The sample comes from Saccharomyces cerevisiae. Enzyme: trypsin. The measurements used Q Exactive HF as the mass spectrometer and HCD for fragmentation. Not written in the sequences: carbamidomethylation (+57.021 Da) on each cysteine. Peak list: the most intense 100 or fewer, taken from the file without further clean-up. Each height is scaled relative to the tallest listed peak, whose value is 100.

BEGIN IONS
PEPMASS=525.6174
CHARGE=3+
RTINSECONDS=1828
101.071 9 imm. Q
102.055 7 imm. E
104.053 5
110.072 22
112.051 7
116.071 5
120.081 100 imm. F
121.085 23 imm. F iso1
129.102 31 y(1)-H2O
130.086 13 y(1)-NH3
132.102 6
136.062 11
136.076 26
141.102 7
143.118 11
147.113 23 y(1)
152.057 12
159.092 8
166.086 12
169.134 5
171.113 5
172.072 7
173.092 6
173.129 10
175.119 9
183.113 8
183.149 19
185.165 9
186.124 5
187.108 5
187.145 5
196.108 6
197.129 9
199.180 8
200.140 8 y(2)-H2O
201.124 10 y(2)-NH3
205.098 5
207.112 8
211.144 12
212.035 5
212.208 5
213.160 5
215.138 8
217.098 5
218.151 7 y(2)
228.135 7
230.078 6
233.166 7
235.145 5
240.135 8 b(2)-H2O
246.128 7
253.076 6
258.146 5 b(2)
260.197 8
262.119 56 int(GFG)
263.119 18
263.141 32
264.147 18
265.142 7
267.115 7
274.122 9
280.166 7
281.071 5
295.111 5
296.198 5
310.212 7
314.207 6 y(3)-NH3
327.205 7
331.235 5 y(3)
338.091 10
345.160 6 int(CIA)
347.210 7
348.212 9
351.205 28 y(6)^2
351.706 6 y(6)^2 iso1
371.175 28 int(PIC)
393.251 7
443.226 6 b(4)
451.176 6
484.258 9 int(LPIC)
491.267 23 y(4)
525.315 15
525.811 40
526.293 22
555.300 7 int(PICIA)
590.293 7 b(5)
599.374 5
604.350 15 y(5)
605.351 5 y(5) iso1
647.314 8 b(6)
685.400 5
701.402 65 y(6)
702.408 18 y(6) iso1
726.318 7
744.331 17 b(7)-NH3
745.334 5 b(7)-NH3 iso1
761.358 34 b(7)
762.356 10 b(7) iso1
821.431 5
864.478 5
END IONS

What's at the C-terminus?
Lysine, i.e. K.

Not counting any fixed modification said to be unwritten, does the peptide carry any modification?
No, none to report.

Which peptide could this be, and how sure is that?
KEQGFGNLPICIAK - firm, 99%

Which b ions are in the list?
b2, b4, b5, b6 and b7.

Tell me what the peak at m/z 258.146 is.
The signal at m/z 258.146 corresponds to b(2), namely the first 2 residues (KE), charge 1+.

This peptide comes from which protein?
C-1-tetrahydrofolate synthase, cytoplasmic (ADE3, P07245), residues 865 to 878.

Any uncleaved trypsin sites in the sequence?
1 missed: after K1.